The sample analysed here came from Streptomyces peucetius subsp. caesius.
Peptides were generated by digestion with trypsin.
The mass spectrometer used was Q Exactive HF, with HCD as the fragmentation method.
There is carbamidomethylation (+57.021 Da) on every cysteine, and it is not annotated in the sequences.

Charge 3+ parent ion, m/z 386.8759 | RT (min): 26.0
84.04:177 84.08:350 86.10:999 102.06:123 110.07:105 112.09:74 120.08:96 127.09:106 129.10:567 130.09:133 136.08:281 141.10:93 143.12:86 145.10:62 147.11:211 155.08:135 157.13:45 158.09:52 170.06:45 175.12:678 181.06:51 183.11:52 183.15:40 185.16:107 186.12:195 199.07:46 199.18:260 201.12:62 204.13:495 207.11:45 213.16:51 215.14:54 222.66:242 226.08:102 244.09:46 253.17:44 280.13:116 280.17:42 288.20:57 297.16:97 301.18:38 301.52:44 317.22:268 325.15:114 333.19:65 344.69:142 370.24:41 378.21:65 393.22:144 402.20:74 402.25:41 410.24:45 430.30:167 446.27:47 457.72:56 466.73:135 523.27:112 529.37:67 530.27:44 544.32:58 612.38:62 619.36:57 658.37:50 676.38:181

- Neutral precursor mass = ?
  Evaluating 3 × (m/z − 1.00728) gives 1157.606 Da.

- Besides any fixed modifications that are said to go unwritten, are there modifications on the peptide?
  No, there is none to report.

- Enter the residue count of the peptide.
  Its length is 9 residues.

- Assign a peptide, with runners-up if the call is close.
  * LIEDEDLRR (prob. 0.99)

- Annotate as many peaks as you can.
  86.10 imm. L/I
175.12 y1
199.18 a2
222.66 y3(2+)
84.04 imm. E-18
344.69 y5(2+)
466.73 y7(2+)
102.06 imm. E
523.27 y8(2+)
402.20 y6(2+)
112.09 imm. R-17
457.72 y7-18(2+)
158.09 y1-17
280.17 y4(2+)